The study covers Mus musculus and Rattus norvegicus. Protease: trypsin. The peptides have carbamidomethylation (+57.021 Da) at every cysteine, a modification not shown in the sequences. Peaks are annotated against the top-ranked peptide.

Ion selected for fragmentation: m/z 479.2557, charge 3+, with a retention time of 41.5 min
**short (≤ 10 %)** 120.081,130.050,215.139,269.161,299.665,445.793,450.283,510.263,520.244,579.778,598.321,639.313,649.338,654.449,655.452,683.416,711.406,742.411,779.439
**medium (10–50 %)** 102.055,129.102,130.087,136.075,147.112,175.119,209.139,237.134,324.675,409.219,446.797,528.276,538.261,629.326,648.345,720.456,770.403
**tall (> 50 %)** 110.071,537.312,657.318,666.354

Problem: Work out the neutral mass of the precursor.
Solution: Taking the proton mass 1.00728 off the m/z and then multiplying by 3 gives 1434.745 Da.

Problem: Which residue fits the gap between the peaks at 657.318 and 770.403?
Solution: The residue mass of leucine or isoleucine (L/I) is 113.084, which matches the gap of 113.085.

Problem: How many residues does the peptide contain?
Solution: It contains 11 residues.

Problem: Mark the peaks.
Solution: y1+ +K (147.112), y3+ +FR (450.283), y4+ +S (537.312), y4++ (269.161), y5+ +E (666.354), y6+ +I (779.439), b4+ (528.276), b5+ +E (657.318), b6+ +I (770.403), y1-H2O+ (129.102), y1-NH3+ (130.087), y5-H2O+ (648.345), y5-H2O++ (324.675), b4-H2O+ (510.263), b5-H2O+ (639.313), a1+ (102.055), a5+ (629.326), a6+ (742.411), int(ESFR) (520.244), immonium F (120.081), y5-H2O+ M+1 (649.338)

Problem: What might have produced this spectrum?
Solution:
1. ERLEEIESFRK 99%

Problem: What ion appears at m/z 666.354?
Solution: mz=666.354; ion=y5+; description=the last 5 residues (ESFRK), charge 1+

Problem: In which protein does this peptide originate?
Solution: ERC protein 2 (Erc2, Q6PH08, Mus musculus), residues 610 to 620; the same sequence is also encoded elsewhere (other genes: 2).

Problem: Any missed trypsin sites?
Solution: Total missed: 2 (after R2 and R10).

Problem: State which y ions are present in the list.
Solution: y1, y3, y4, y5 and y6.